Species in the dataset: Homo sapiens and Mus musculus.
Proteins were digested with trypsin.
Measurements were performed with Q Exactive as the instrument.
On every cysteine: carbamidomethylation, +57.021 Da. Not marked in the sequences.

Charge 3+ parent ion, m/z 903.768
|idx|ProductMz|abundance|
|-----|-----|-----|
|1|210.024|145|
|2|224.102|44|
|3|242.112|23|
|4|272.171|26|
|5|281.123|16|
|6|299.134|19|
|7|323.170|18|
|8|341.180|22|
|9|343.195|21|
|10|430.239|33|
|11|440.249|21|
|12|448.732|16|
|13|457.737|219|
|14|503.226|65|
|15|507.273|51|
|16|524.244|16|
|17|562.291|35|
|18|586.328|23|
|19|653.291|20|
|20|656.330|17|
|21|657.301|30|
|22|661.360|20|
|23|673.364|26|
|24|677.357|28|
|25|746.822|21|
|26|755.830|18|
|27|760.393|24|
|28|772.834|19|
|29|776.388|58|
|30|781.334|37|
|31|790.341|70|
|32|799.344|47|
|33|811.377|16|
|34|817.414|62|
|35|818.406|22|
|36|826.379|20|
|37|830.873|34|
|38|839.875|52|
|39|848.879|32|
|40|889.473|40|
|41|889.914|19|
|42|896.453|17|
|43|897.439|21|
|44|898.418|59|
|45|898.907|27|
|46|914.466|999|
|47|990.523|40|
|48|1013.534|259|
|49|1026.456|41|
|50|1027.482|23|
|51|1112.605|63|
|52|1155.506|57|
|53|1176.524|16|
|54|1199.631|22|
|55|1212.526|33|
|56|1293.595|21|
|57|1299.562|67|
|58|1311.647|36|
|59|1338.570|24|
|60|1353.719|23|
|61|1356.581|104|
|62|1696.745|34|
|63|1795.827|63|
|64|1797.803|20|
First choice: KVDCPGPGSGAEGSGPGSVVPGSSGVGTPR (very strong)
Mods: only the fixed ones; Formula: C111H181N35O42S; Calculated monoisotopic mass: 2708.2824 Da; Bond coverage: 20 of 29; Protein match: Transcription initiation factor TFIID subunit 4 (TAF4, O00268); Position in protein: 1019-1048; Protein's organism: Homo sapiens
What each peak is: y10+ at 914.466; y11+ at 1013.534; y10++ at 457.737; b15+ at 1356.581; b18-H2O++ at 790.341; b14+ at 1299.562; b4+ at 503.226; b20+ at 1795.827; y12+ at 1112.605; y9+ at 817.414; b9+ at 898.418; b12+ at 1155.506; b19-H2O++ at 839.875; y11++ at 507.273; b18++ at 799.344; internal-PGS-H2O at 224.102; b11+ at 1026.456; b19+ at 1696.745; b13+ at 1212.526; y4+ at 430.239; b19++ at 848.879; b6+ at 657.301; y15++ at 677.357; y7+ at 673.364; y2+ at 272.171; y8+ at 760.393; b15-H2O+ at 1338.570; y6+ at 586.328; y15+ at 1353.719; internal-PGS at 242.112; y13+ at 1199.631; internal-PGSV at 341.180; y10-NH3+ at 897.439; internal-PGSVV at 440.249; b3+ at 343.195; b17-H2O++ at 746.822; internal-GPGS at 299.134; b17++ at 755.830; y10-H2O+ at 896.453; y7-NH3+ at 656.330; y10-H2O++ at 448.732; b8+ at 811.377